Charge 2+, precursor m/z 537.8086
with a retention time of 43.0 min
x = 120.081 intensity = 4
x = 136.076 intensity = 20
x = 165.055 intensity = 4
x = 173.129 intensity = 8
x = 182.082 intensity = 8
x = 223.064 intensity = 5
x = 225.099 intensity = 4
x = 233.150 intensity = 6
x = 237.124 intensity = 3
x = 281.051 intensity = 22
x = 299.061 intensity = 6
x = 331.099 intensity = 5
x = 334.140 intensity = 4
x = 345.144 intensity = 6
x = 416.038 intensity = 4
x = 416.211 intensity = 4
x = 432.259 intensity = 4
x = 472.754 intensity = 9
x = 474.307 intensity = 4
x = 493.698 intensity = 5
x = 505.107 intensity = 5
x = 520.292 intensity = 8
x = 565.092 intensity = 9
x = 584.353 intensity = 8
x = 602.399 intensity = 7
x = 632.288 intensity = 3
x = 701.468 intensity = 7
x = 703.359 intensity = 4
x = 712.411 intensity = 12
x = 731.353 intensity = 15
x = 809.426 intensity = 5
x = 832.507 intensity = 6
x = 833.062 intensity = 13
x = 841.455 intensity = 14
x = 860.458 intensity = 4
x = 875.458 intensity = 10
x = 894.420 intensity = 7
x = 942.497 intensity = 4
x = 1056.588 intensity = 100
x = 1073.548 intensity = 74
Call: QNMVKRVSI
Chance of being right: 90%
Modifications: none | Monoisotopic mass: 1073.6015 Da | Backbone bonds with an ion: 4 of 8 | Source protein: Sorting nexin-9 (SNX9, Q9Y5X1) | Position in protein: 535-543 | Neutral mass: 1073.603 Da | Order not shown by the fragments: Q1-N2, R6-I9
Peak labels:
225.10 b2-H2O
474.31 y4
602.40 y5
701.47 y6
832.51 y7

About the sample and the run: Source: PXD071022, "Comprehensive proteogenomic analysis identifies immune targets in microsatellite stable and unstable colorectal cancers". Sample from Homo sapiens. Recorded for this sample: material: primary tumor tissue (colon); clinical group: colorectal adenocarcinoma; extract: HLA class I peptides (W6/32 immunoprecipitation). Data were acquired on peptides that had not been treated with a protease. The spectra were recorded on Orbitrap Ascend.